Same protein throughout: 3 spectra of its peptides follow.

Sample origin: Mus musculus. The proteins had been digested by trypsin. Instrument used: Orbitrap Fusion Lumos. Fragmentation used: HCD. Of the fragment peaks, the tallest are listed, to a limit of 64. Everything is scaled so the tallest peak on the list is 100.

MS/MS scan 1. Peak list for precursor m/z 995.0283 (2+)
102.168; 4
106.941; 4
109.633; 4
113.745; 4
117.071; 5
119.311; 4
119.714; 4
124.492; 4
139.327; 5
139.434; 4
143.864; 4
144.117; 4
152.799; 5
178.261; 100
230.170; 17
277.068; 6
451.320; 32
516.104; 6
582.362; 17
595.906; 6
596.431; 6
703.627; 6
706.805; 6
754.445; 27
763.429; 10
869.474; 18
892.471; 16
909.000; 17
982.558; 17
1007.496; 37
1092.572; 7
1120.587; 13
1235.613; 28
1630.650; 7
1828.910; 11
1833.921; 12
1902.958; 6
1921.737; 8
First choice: GDASK(tmtpro)EDIDTAMK(tmtpro) (prob. 0.99)
Marked peaks: 451.320 y1 | 582.362 y2 | 754.445 y4 | 869.474 y5 | 982.558 y6 | 909.000 y11^2 | 763.429 b5 | 892.471 b6 | 1007.496 b7 | 1120.587 b8 | 1235.613 b9

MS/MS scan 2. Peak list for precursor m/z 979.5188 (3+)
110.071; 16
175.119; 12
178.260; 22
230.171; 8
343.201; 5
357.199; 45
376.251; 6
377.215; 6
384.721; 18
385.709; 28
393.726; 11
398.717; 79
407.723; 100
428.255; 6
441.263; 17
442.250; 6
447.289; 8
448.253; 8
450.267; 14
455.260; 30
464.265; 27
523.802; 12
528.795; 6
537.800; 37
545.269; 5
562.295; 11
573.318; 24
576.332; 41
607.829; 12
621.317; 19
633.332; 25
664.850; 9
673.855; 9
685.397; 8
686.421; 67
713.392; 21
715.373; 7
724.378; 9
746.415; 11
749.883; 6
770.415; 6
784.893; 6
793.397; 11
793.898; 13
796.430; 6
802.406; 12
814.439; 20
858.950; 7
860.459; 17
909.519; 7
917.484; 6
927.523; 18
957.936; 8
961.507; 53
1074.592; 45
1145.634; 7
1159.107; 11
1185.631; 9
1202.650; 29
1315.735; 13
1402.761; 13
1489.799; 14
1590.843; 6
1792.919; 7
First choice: (tmtpro)-AAEHTIFASNTSSLQITNIANATTR (prob. 0.99)
Marked peaks: 175.119 y1 | 377.215 y3 | 448.253 y4 | 562.295 y5 | 633.332 y6 | 746.415 y7 | 860.459 y8 | 961.507 y9 | 1202.650 y11 | 1315.735 y12 | 1402.761 y13 | 1489.799 y14 | 1590.843 y15 | 376.251 b1 | 447.289 b2 | 576.332 b3 | 713.392 b4 | 357.199 b4^2 | 814.439 b5 | 407.723 b5^2 | 927.523 b6 | 464.265 b6^2 | 1074.592 b7 | 537.800 b7^2 | 1145.634 b8 | 573.318 b8^2 | 673.855 b10^2 | 724.378 b11^2 | 545.269 y5-17 | 1185.631 y11-17 | 796.430 b5-18 | 398.717 b5-18^2 | 909.519 b6-18 | 455.260 b6-18^2 | 528.795 b7-18^2 | 607.829 b9-18^2 | 664.850 b10-18^2 | 715.373 b11-18^2 | 802.406 b13-18^2 | 858.950 b14-18^2 | 685.397 a4 | 110.071 H immonium

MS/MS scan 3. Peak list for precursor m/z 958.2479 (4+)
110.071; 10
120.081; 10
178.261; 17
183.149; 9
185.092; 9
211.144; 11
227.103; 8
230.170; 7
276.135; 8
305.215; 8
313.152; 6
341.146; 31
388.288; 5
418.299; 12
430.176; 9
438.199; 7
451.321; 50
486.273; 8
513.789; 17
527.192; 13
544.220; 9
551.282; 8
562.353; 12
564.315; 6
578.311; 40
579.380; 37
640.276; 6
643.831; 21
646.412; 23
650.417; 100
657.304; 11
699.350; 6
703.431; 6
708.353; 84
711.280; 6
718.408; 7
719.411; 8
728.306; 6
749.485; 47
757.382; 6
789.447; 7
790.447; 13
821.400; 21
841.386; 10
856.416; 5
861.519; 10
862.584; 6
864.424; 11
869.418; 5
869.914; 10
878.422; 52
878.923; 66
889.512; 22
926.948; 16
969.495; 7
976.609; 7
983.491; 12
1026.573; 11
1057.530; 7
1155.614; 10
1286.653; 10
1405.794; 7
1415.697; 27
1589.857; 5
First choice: (tmtpro)-ILDGWHEMEPENPLFQPSPSMNNLVAQK(tmtpro) (prob. 0.99)
Marked peaks: 451.321 y1 | 579.380 y2 | 650.417 y3 | 749.485 y4 | 976.609 y6 | 1405.794 y10 | 1589.857 y12 | 418.299 b1 | 646.412 b3 | 703.431 b4 | 889.512 b5 | 1026.573 b6 | 513.789 b6^2 | 1155.614 b7 | 578.311 b7^2 | 1286.653 b8 | 643.831 b8^2 | 1415.697 b9 | 708.353 b9^2 | 821.400 b11^2 | 878.422 b12^2 | 926.948 b13^2 | 983.491 b14^2 | 562.353 y2-17 | 699.350 b9-18^2 | 869.418 b12-18^2 | 869.914 b12-17^2 | 861.519 a5 | 183.149 int(PL-28) | 185.092 int(PS) | 211.144 int(PL) | 227.103 int(EP) | 276.135 int(FQ) | 313.152 int(QPS) | 341.146 int(PEN) | 430.176 int(PSMN) | 438.199 int(PENP) | 486.273 int(PLFQ) | 527.192 int(HEME) | 544.220 int(PSMNN) | 551.282 int(PENPL) | 657.304 int(PSMNNL) | 110.071 H immonium | 120.081 F immonium | 305.215 tag ion | 878.923 b12^2 13C

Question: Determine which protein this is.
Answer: Hydroxyacyl-coenzyme A dehydrogenase, mitochondrial (Hadh, Q61425).

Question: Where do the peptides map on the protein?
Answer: AAEHTIFASNTSSLQITNIANATTR (138-162), GDASKEDIDTAMK (237-249), ILDGWHEMEPENPLFQPSPSMNNLVAQK (273-300).

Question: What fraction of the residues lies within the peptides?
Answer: In residues: 66 of 314, or 21%.